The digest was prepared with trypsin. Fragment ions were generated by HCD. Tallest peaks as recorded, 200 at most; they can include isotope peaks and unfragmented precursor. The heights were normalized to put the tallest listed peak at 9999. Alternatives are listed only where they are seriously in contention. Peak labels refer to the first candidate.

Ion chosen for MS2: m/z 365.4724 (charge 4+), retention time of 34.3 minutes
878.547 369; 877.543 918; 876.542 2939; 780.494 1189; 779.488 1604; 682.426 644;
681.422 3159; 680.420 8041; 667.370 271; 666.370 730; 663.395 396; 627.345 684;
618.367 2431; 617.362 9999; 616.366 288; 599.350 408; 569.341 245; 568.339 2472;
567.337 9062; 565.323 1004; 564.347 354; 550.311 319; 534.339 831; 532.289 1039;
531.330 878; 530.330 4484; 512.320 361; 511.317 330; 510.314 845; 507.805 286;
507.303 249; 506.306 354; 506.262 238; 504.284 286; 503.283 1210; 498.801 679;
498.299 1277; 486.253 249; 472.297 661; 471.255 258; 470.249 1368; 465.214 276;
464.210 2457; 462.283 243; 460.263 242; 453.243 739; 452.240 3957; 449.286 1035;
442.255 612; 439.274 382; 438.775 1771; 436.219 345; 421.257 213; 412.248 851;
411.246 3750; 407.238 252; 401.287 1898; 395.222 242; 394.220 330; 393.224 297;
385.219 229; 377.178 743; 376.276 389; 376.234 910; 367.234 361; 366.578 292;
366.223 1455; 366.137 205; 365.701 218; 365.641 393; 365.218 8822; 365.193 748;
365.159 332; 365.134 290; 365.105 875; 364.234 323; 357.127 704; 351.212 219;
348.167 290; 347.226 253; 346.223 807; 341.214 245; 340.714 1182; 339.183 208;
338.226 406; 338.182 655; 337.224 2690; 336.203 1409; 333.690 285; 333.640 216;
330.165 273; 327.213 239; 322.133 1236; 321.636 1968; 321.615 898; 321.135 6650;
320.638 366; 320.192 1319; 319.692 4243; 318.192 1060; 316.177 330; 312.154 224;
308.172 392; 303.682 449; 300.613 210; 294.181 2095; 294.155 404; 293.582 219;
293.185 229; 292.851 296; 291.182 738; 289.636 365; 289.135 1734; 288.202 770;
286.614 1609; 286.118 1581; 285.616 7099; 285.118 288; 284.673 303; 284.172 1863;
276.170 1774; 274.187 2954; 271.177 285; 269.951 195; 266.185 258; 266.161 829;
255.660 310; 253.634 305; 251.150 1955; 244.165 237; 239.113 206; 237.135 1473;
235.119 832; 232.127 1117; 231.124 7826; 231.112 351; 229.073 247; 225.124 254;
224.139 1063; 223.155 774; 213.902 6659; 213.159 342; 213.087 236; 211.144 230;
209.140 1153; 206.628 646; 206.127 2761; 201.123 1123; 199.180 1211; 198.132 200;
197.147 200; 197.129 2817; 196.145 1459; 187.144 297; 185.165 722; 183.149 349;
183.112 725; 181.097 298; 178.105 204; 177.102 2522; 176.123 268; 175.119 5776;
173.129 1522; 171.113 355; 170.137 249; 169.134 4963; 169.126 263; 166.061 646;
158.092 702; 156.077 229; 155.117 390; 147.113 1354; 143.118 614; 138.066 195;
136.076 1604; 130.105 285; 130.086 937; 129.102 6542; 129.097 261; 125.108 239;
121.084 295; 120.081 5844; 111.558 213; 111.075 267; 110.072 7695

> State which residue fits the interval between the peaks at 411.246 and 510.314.
Here the gap is 99.068, a match for valine (V) with its residue mass of 99.068.

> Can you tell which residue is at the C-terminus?
Residue: arginine (R).

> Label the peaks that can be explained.
m/z 175.119: y1
m/z 274.187: y2
m/z 411.246: y3
m/z 206.127: y3++
m/z 510.314: y4
m/z 255.660: y4++
m/z 567.337: y5
m/z 284.172: y5++
m/z 680.420: y6
m/z 340.714: y6++
m/z 779.488: y7
m/z 876.542: y8
m/z 438.775: y8++
m/z 292.851: y8+++
m/z 507.303: y9++
m/z 171.113: b2
m/z 158.092: y1-NH3
m/z 394.220: y3-NH3
m/z 550.311: y5-NH3
m/z 663.395: y6-NH3
m/z 565.323: b5-H2O
m/z 143.118: a2
m/z 294.155: GVH internal
m/z 336.203: VHV internal
m/z 367.234: PVIG internal
m/z 393.224: GVHV internal
m/z 407.238: IGVH internal
m/z 462.283: KHPV internal
m/z 470.249: GFKH internal
m/z 110.072: Imm-H
m/z 120.081: Imm-F
m/z 111.075: Imm-H 13C
m/z 121.084: Imm-F 13C
m/z 176.123: y1 13C
m/z 206.628: y3++ 13C
m/z 284.673: y5++ 13C
m/z 293.185: y8+++ 13C
m/z 341.214: y6++ 13C
m/z 412.248: y3 13C
m/z 439.274: y8++ 13C
m/z 471.255: GFKH internal 13C
m/z 507.805: y9++ 13C
m/z 511.317: y4 13C
m/z 568.339: y5 13C
m/z 569.341: y5 13C2
m/z 681.422: y6 13C
m/z 682.426: y6 13C2
m/z 780.494: y7 13C
m/z 877.543: y8 13C
m/z 878.547: y8 13C2

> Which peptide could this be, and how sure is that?
1. LGFKHPVIGVHVR [99%]

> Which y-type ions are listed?
y1, y2, y3, y4, y5, y6, y7, y8 and y9.

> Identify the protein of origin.
Alpha-(1,6)-fucosyltransferase (FUT8, Q9BYC5, Homo sapiens), residues 353 to 365.

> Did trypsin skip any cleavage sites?
Total missed: 1 (after K4).